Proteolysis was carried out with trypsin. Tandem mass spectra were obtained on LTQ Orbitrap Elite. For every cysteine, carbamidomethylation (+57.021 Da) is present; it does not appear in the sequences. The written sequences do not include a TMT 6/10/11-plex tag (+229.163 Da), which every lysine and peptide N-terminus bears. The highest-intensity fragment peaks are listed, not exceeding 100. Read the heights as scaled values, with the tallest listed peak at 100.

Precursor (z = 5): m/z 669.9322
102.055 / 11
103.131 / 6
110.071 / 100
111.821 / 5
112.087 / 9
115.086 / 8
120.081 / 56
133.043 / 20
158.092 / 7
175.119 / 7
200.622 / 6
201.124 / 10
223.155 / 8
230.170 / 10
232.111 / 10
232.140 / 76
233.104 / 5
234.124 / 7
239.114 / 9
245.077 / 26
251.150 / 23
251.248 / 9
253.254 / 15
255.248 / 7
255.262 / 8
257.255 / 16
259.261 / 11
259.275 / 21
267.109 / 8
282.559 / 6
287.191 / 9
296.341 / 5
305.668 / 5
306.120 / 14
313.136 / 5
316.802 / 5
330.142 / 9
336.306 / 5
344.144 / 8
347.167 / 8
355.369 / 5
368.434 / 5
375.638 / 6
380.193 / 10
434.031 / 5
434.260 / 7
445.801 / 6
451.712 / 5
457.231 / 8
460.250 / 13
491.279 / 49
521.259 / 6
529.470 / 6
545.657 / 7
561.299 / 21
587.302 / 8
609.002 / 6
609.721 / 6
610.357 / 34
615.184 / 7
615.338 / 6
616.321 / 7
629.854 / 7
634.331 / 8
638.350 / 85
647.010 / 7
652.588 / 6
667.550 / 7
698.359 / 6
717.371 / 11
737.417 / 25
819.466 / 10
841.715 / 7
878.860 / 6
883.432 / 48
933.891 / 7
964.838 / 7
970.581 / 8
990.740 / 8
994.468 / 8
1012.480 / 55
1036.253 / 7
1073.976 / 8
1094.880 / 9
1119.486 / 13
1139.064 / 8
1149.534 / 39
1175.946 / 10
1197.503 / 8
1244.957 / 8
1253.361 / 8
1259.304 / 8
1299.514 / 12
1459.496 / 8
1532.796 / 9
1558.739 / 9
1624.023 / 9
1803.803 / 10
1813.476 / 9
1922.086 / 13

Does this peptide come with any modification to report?
No, none.

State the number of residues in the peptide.
The peptide has 27 residues.

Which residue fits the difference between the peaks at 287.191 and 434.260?
Subtraction gives 147.069, which matches the residue mass of phenylalanine (F) (147.068).

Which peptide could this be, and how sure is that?
GFGFVTFRDPQCVDEVLHEGQHTIDGR (prob. 99%)

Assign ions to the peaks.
{"imm. H": 110.071, "b(4)": 638.350, "y(2)": 232.140, "imm. F": 120.081, "y(9)": 1012.480, "b(3)": 491.279, "y(8)": 883.432, "y(10)": 1149.534, "a(4)": 610.357, "int DE": 245.077, "b(5)": 737.417, "int LH": 251.150, "y(5)": 561.299, "imm. C(cam)": 133.043, "y(4)": 460.250, "imm. E": 102.055, "cleaved tag": 230.170, "int VT": 201.124, "int LHE": 380.193, "imm. R-NH3": 112.087, "y(3)-NH3": 330.142, "b(1)": 287.191, "int HT": 239.114, "int VDE": 344.144, "int DEVL": 457.231, "int LH-CO": 223.155, "y(3)": 347.167, "y(9)-H2O": 994.468, "int HE": 267.109, "y(1)": 175.119, "b(2)": 434.260, "y(1)-NH3": 158.092, "y(6)": 698.359}

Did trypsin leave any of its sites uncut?
n = 1; after R8.